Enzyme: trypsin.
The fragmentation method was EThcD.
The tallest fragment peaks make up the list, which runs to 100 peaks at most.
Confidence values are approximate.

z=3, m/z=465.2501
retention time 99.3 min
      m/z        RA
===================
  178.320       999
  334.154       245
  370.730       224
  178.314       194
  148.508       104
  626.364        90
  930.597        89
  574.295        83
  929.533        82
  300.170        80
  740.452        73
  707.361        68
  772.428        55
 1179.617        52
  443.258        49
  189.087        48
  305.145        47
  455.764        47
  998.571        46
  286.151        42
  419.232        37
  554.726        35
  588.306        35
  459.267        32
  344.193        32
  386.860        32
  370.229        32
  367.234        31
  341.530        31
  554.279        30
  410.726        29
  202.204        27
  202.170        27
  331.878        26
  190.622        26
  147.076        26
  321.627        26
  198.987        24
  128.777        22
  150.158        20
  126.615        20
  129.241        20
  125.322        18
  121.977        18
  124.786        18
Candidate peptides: {"SYETILLDVQGR": "very likely"}
Modifications: none; Precursor mass error: +2.6 ppm; Share of listed intensity explained: 9%; Residues whose order the peaks leave open: S1-E3, T4-L6, V9-Q10, G11-R12
Identified fragments: [(459.267, "y4"), (574.295, "y5"), (344.193, "y6++"), (998.571, "z9"), (707.361, "b6"), (1179.617, "c10")]